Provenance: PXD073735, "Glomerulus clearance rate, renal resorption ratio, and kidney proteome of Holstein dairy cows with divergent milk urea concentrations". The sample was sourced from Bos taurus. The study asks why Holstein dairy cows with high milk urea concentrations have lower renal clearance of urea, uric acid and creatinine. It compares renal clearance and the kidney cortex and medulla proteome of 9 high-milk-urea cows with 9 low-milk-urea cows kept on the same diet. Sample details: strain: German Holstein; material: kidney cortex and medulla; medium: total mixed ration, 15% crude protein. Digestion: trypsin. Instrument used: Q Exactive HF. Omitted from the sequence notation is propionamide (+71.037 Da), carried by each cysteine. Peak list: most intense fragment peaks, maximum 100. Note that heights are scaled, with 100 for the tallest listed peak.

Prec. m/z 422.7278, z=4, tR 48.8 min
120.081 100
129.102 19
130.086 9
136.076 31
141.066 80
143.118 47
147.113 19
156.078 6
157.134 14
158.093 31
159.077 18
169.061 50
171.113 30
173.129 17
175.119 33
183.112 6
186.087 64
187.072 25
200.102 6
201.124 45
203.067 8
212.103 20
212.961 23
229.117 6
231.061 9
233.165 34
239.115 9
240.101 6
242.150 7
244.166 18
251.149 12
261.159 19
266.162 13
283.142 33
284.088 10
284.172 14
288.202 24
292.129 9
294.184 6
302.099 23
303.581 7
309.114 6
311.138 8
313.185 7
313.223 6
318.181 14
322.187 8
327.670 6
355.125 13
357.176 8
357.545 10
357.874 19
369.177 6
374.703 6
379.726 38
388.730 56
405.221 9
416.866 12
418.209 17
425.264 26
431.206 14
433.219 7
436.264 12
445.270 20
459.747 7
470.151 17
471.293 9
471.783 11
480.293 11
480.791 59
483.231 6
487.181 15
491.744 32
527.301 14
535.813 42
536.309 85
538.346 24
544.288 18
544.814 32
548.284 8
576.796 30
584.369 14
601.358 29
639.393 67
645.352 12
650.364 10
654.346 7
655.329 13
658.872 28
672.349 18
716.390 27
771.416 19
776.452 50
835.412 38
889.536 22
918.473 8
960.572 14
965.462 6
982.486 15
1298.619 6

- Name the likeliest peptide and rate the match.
  1. ANADDLQALHTLHLR (prob. 99%)

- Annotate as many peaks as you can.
  158.09 is a2, 159.08 is internal AD-CO, 169.06 is b2-NH3, 175.12 is y1, 186.09 is b2, 187.07 is internal AD, 200.10 is internal QA, 201.12 is internal DL-CO, 203.07 is internal DD-CO, 229.12 is internal DL, 231.06 is internal DD, 239.12 is b3-H2O, 240.10 is b3-NH3, 242.15 is internal LQ, 251.15 is internal LH, 288.20 is y2, 302.10 is internal ADD, 313.19 is internal LQA, 322.19 is internal ALH, 355.13 is b4-NH3, 357.18 is internal DLQ, 379.73 is y6-H2O++, 388.73 is y6++, 425.26 is y3, 436.26 is y7-H2O++, 445.27 is y7++, 470.15 is b5-NH3, 471.78 is y8-H2O++, 480.79 is y8++, 487.18 is b5, 535.81 is y9-H2O++, 536.31 is y9-NH3++, 538.35 is y4, 544.81 is y9++, 601.36 is y10++, 639.39 is y5, 650.36 is y11-NH3++, 658.87 is y11++, 716.39 is y12++, 776.45 is y6, 889.54 is y7, 960.57 is y8